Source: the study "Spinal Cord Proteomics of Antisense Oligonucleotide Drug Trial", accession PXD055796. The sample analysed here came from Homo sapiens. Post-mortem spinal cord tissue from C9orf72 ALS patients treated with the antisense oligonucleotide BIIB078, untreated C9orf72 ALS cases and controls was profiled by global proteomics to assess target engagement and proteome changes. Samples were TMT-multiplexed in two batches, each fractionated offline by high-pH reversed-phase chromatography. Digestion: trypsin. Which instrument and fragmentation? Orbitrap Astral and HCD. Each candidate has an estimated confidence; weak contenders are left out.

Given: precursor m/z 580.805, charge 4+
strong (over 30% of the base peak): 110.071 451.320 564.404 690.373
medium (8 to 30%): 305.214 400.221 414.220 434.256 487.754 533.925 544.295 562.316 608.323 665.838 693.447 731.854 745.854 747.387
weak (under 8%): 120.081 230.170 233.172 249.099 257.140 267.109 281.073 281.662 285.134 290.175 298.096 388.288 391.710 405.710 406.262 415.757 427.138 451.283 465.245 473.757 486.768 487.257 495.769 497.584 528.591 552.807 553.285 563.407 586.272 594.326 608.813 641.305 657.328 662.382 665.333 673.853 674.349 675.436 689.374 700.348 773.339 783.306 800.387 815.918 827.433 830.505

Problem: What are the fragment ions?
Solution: imm. H at 110.071 | imm. F at 120.081 | internal HE-H2O at 249.099 | internal HF-CO at 257.140 | internal HE at 267.109 | internal HF at 285.134 | internal C[Carbamidomethyl]H at 298.096 | tag ion at 305.214 | b4-NH3 2+ at 405.710 | a1 at 406.262 | b4 2+ at 414.220 | y4 2+ at 415.757 | internal C[Carbamidomethyl]HE at 427.138 | b1 at 434.256 | y1 at 451.320 | y5-H2O 2+ at 486.768 | y5-NH3 2+ at 487.257 | b5 2+ at 487.754 | y5 2+ at 495.769 | b6 2+ at 544.295 | y6 2+ at 553.285 | b2 at 562.316 | y2 at 564.404 | b11 3+ at 586.272 | b7 2+ at 608.323 | b8-NH3 2+ at 657.328 | a3 at 662.382 | b8 2+ at 665.838 | y8 2+ at 673.853 | y8 2+ iso1 at 674.349 | y3-H2O at 675.436 | b3 at 690.373 | y3 at 693.447 | b9 2+ at 745.854 | y9 2+ at 747.387 | y10 2+ at 815.918 | b4 at 827.433 | y4 at 830.505

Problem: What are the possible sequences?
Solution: [TMTpro]-EQQHFLQDC[Carbamidomethyl]HELK[TMTpro]
How sure: 99%

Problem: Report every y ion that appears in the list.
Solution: y1, y2, y3, y4, y5, y6, y8, y9 and y10.

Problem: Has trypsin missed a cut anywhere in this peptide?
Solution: Zero.

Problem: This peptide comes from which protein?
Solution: Spectrin beta chain, non-erythrocytic 2 (SPTBN2, O15020), residues 1279 to 1291.

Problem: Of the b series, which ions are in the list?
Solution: b1, b2, b3, b4, b5, b6, b7, b8, b9 and b11.